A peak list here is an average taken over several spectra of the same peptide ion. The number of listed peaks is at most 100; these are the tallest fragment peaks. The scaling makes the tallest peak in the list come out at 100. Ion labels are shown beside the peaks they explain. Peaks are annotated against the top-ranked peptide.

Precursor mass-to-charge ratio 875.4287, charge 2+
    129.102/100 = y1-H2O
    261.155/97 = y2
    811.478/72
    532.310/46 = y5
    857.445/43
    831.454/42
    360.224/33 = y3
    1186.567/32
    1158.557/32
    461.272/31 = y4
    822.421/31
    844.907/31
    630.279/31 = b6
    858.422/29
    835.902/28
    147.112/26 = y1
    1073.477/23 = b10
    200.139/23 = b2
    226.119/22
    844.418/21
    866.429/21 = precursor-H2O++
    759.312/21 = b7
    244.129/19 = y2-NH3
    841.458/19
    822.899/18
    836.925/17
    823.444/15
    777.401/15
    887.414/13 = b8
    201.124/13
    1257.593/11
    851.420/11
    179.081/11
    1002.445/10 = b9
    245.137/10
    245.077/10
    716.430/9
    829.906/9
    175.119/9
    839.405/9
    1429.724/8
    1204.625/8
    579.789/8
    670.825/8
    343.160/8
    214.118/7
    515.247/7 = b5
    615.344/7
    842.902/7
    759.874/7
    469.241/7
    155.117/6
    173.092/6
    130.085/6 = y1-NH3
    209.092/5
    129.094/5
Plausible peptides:
1. AKDEADEKDAI[+31.9898]ATVNK (prob. 99%)
PTMs: dioxidation on I11 | Intensity explained: 43% | Bonds covered: 12 of 15 | Protein match: Small ribosomal subunit protein bS1 (rpsA, P0AG67) | Location: 521-536 | Order taken from the database: A1-K2, D3-A5

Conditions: The biological source of the sample is Escherichia coli. The peptide ions were fragmented by HCD.